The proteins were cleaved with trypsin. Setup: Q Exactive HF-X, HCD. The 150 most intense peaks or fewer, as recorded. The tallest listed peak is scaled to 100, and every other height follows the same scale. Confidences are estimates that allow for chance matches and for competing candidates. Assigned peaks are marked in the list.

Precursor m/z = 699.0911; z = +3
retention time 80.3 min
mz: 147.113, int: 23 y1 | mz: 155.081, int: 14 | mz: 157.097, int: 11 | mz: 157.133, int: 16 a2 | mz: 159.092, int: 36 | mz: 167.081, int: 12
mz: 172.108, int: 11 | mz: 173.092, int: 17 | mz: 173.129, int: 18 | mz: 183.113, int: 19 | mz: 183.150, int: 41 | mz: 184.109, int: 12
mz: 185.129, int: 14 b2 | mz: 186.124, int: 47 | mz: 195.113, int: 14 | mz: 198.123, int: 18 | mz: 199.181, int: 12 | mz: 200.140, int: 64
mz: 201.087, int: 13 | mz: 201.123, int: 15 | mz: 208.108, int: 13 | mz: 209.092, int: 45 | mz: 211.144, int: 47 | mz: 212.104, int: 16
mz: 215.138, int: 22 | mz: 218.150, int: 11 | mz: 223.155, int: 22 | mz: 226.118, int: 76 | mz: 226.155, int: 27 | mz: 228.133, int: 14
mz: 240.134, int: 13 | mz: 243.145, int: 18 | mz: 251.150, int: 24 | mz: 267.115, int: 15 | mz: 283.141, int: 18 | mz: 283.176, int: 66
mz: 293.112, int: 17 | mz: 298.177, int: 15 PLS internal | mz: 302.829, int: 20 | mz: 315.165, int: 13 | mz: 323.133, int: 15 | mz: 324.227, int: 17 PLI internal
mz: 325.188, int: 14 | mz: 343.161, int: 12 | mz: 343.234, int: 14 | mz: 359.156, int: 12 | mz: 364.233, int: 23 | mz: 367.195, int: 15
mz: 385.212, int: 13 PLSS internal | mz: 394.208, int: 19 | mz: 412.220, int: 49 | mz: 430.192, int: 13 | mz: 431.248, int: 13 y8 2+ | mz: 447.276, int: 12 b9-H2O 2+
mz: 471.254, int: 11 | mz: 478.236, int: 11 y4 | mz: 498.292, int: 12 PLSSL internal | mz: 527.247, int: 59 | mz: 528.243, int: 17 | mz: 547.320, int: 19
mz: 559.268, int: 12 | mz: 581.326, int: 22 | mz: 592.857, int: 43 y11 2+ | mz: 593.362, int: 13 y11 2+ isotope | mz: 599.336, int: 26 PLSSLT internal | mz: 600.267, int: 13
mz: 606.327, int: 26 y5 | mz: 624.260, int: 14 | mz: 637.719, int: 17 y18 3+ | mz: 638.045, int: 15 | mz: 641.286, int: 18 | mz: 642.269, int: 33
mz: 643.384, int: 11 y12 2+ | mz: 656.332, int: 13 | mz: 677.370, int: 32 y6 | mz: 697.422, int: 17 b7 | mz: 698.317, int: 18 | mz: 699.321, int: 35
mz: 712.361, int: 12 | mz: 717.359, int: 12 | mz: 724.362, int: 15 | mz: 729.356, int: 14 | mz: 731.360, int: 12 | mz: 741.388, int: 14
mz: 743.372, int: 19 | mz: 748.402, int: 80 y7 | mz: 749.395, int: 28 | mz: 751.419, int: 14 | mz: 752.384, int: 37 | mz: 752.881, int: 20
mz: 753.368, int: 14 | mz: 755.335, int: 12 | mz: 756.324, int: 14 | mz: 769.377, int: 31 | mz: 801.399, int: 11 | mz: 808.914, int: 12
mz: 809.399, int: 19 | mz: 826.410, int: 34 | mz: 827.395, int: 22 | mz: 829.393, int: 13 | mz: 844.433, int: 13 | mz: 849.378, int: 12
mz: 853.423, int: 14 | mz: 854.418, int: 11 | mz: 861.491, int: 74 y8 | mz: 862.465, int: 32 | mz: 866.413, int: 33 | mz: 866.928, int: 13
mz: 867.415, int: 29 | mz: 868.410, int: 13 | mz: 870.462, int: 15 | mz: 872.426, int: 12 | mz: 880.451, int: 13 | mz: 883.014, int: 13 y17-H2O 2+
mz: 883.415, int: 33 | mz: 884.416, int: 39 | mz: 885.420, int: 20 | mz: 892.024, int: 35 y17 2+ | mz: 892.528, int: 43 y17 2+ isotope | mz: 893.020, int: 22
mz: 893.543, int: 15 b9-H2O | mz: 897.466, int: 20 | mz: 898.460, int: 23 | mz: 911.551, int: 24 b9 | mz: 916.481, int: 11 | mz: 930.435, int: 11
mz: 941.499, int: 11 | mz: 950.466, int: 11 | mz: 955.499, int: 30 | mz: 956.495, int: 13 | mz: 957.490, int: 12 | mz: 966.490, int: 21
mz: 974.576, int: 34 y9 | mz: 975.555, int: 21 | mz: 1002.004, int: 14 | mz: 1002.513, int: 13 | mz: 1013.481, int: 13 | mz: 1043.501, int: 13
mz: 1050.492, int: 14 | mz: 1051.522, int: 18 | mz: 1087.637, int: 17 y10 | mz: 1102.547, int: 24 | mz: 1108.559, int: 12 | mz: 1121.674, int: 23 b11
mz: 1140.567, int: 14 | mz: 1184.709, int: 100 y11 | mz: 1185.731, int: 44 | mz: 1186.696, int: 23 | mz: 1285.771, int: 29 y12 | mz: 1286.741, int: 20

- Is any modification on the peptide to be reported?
  The answer is no.

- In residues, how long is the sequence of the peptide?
  A total of 20 residues.

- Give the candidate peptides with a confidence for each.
  LAKPLSSLTPLILAAKEAMK (99%)